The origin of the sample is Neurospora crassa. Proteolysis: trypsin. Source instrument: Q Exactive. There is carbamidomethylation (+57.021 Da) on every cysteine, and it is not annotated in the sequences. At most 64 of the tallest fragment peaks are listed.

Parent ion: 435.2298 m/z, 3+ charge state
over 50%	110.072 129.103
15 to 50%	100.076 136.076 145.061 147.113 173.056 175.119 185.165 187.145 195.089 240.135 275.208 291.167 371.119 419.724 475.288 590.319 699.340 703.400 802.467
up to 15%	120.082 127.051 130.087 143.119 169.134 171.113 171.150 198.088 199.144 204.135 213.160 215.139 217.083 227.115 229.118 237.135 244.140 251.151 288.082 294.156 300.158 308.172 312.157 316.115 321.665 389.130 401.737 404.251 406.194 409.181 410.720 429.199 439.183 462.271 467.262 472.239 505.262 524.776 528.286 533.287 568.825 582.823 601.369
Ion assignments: 129.103: y1-H2O | 130.087: y1-NH3 | 145.061: a2 | 147.113: y1 | 173.056: b2 | 275.208: y2 | 288.082: b3 | 300.158: internal IDA | 316.115: internal DAE | 371.119: b4-H2O | 389.130: b4 | 401.737: y7 2+ | 404.251: y3 | 429.199: internal IDAE | 475.288: y4 | 590.319: y5 | 703.400: y6 | 802.467: y7
Ranking: {"DGDTIVIDAEKK": "99%"}
Chemical formula: C55H94N14O22
Error: +0.7 ppm
Share of listed intensity explained: 41%
Bond coverage: 10 of 11
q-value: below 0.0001
Protein match: dihydroxy-acid dehydratase (NCU04579, Q1K658)
Position in protein: 537-548
Species: Neurospora crassa